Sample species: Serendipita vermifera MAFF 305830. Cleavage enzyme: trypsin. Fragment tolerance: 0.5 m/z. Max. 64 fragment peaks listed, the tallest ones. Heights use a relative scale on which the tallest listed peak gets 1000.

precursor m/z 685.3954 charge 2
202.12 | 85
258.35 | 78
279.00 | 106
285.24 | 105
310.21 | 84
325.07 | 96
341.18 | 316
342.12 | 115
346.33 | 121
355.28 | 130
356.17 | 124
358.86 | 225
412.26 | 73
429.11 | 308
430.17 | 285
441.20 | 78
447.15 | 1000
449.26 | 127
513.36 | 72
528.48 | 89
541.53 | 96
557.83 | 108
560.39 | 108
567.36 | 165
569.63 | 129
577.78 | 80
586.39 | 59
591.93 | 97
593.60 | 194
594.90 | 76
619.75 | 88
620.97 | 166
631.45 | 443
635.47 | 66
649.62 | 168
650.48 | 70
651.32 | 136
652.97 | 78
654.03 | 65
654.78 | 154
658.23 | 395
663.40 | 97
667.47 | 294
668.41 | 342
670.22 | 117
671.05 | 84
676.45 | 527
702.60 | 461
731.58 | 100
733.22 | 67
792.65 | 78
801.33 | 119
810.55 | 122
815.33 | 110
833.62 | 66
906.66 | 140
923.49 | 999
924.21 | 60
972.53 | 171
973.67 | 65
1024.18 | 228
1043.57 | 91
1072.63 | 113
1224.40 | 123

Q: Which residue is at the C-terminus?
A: K = lysine.

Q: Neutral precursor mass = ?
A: Take the m/z, subtract 1.00728, multiply what remains by 2, and you get 1368.776 Da.

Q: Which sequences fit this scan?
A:
1) AIAAAGNVAAITAQK (99%)

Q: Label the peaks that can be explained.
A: [(258.35, "y2-NH3"), (346.33, "y3"), (447.15, "y4"), (513.36, "y11-H2O 2+"), (557.83, "y12 2+"), (560.39, "y5"), (593.60, "y13 2+"), (631.45, "y6"), (651.32, "b8-NH3"), (668.41, "b8"), (676.45, "precursor-H2O 2+"), (702.60, "y7"), (792.65, "b10-H2O"), (801.33, "y8"), (810.55, "b10"), (906.66, "b11-NH3"), (923.49, "b11"), (972.53, "y10"), (973.67, "y10 isotope"), (1043.57, "y11")]